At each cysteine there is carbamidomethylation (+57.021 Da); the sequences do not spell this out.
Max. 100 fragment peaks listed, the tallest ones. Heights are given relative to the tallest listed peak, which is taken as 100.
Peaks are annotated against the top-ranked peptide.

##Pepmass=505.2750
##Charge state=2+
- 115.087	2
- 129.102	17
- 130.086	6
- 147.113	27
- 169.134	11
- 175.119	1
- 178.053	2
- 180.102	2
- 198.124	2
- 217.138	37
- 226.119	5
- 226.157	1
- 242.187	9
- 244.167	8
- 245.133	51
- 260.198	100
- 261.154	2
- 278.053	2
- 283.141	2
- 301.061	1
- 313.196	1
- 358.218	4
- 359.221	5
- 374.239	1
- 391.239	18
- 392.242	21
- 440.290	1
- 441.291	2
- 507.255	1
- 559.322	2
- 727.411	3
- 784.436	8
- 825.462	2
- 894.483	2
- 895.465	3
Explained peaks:
mz,ion
129.10,y1-18
130.09,y1-17
147.11,y1
198.12,a2
226.12,b2
261.15,y2
283.14,b3
374.24,y3
559.32,y5
727.41,y7
784.44,y8
895.47,y9-17
Possible identities:
1. PQGPAGQLNK	very high
Modifications: none
Molecular formula: C43H72N14O14
Calculated mass: 1008.5352 Da
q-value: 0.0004

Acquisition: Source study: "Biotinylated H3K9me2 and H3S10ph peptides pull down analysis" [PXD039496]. Derived from Mus musculus. Experimental condition: strain: EGFP-SSC cell line; material: spermatogonial stem cell lysate; time: 48 h differentiation co-culture; extract: biotin-streptavidin peptide pull-down, on-bead digest. Protease used: trypsin. The instrument used was Orbitrap Fusion Lumos. These are deconvoluted peaks, so an ion of higher charge, the precursor included, can appear at its 1+ m/z.